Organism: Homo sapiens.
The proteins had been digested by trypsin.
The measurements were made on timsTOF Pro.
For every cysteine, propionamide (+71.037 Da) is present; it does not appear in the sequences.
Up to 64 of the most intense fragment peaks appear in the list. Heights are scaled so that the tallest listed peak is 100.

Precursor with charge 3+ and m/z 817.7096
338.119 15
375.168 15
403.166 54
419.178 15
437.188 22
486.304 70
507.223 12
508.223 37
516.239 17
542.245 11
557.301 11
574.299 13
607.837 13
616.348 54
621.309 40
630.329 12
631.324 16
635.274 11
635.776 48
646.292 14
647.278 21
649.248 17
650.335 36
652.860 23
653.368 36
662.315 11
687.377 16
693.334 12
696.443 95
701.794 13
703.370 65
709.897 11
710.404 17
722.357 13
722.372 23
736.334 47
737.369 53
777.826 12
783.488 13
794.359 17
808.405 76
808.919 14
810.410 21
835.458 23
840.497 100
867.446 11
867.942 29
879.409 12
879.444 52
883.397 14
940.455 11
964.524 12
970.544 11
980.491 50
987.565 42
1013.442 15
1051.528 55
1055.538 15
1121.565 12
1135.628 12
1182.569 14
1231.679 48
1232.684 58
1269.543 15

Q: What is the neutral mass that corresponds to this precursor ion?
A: 2450.107 Da, where the mass equals 3 times (m/z − 1.00728).

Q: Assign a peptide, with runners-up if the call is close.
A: CYVALDFEQEMATAASSSSLEK - 99%

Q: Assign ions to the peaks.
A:
m/z 650.335: y6+
m/z 737.369: y7+
m/z 808.405: y8+
m/z 879.444: y9+
m/z 980.491: y10+
m/z 1051.528: y11+
m/z 1182.569: y12+
m/z 338.119: b2+
m/z 437.188: b3+
m/z 508.223: b4+
m/z 621.309: b5+
m/z 736.334: b6+
m/z 883.397: b7+
m/z 1269.543: b10+
m/z 419.178: b3-H2O+
m/z 375.168: internal MATA

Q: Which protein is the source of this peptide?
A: Actin, cytoplasmic 2 (ACTG1, P63261), residues 217 to 238 (not unique: other genes encoding it, 2).